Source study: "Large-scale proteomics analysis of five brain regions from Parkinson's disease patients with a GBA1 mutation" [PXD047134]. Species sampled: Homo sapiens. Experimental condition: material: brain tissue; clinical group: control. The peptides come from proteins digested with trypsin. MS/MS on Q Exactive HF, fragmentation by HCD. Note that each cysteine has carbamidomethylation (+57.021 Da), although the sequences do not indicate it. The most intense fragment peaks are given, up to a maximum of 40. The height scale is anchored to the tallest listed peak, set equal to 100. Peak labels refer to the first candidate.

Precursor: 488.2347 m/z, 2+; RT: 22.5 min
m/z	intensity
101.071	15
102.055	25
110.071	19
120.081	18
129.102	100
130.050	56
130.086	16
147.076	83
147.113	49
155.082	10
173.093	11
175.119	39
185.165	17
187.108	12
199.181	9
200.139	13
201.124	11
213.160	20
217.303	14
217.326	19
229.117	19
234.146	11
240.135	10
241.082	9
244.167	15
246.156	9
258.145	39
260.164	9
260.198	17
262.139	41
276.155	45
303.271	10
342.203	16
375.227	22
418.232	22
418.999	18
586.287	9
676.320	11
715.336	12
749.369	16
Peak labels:
* 147.113 = y1 +K
* 234.146 = y2 +S
* 418.232 = y4 +PS
* 676.320 = y6 +EE
* 129.102 = y1-H2O
* 130.086 = y1-NH3
* 102.055 = a1
* 173.093 = a2
Leading candidate: EAVEEPSSK, probability 0.98
Calculated monoisotopic mass: 974.4557 Da; Precursor mass error: -0.8 ppm; Intensity explained: 27%; Bonds covered: 4 of 8; Protein's organism: Homo sapiens